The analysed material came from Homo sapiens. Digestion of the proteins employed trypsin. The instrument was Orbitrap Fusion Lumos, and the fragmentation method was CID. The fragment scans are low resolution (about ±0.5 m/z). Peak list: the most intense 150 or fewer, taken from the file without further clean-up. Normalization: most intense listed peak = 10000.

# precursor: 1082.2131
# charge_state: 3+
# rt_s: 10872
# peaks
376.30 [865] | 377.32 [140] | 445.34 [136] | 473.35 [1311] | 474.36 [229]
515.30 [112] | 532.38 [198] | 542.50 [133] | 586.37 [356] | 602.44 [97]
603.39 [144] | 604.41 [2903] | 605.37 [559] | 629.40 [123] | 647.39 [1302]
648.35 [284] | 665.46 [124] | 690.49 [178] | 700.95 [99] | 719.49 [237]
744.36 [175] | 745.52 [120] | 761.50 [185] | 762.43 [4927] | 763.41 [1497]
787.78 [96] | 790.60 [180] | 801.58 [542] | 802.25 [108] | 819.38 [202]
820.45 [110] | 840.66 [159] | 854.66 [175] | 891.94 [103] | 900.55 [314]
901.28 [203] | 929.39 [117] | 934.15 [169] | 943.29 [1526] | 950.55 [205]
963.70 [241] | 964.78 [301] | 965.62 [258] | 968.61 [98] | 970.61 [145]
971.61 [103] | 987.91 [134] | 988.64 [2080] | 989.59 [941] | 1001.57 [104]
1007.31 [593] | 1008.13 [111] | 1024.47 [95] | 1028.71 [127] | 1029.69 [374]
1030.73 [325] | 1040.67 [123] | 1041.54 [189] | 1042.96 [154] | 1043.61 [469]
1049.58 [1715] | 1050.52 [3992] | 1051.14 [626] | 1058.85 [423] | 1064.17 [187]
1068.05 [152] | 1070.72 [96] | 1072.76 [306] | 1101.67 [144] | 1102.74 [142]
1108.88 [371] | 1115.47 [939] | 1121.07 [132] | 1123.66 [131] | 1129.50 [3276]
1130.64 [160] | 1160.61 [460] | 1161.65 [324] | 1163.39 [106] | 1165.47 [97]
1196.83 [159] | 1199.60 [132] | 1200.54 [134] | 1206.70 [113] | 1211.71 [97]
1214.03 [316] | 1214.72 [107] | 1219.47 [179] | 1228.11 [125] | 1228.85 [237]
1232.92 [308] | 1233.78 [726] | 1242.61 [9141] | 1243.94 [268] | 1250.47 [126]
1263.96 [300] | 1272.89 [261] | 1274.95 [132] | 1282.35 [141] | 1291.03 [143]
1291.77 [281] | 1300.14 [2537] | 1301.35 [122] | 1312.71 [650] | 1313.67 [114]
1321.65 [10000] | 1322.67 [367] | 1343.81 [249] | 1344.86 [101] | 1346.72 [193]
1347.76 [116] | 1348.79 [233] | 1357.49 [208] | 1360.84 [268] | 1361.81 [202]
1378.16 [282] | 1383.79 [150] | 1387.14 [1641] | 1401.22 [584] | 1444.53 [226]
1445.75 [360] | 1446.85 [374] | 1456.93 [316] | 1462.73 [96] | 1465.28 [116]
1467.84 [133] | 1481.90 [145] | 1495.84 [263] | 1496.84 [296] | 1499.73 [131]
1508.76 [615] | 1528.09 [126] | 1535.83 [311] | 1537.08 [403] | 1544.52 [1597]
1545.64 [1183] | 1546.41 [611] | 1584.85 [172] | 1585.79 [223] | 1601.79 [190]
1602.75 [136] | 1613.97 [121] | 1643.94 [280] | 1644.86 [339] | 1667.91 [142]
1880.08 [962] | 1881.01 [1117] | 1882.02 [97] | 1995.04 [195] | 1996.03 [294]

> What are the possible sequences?
[+229.1629]-SQSDDGPIMWVRPGEQMIPTADMPK[+229.1629], probability 99%

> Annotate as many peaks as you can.
y1 376.30
y2 473.35
y3 604.41
y4 719.49
y7 988.64
y10 1360.84
y13 1643.94
y14^2 900.55
y17^2 1108.88
y20^2 1242.61
y21^2 1300.14
y22^2 1357.49
b4 647.39
b5 762.43
b6 819.38
b8 1029.69
b9 1160.61
b11 1445.75
b12^2 801.58
b15^2 943.29
b17^2 1072.76
b18^2 1129.50
b23^2 1387.14
y3-H2O 586.37
y10-NH3 1343.81
b16-NH3 1996.03
y1 iso1 377.32
y2 iso1 474.36
y3 iso1 605.37
b4 iso1 648.35
b5 iso1 763.41
b6 iso1 820.45
y7 iso1 989.59
b9 iso1 1161.65
y10-NH3 iso1 1344.86
y10 iso1 1361.81
b11 iso1 1446.85
y13 iso1 1644.86